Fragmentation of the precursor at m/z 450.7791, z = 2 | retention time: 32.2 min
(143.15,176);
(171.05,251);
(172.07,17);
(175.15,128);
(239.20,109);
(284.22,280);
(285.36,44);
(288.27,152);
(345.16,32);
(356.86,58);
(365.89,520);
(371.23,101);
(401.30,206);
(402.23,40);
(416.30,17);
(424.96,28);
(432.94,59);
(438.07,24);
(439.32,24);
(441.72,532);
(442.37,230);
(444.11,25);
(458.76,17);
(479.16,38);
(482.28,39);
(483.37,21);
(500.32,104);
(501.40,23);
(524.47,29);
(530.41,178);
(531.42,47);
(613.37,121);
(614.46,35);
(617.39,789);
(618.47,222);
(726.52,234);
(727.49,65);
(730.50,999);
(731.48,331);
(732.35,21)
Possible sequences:
- GILSEILR (99%)
Modifications: none
Formula: C40H73N11O12
Share of listed intensity explained: 88%
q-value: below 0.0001
Source protein: Selenide, water dikinase (selD, A0ABT5UQ96)
Position in protein: 115-122
Assignments: y6 at 730.50 | y5 at 617.39 | prec-H2O++ at 441.72 | y6++ at 365.89 | y6 M+1 at 731.48 | b3 at 284.22 | b2 at 171.05 | b7 at 726.52 | y5 M+1 at 618.47 | y3 at 401.30 | y4 at 530.41 | a2 at 143.15 | y2 at 288.27 | y1 at 175.15 | b6 at 613.37 | b5 at 500.32 | b4 at 371.23 | b7 M+1 at 727.49 | y4 M+1 at 531.42 | y3 M+1 at 402.23 | b5-H2O at 482.28 | b6 M+1 at 614.46 | b5 M+1 at 501.40

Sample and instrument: Biological source: Eubacterium limosum. Sample conditions: strain: ATCC 8486; material: cells; medium: defined medium with 50 mM proline betaine; treatment: growth substrate proline betaine. Enzyme: trypsin. MS instrument: Orbitrap Fusion. Fragment m/z values are accurate only to about 0.5.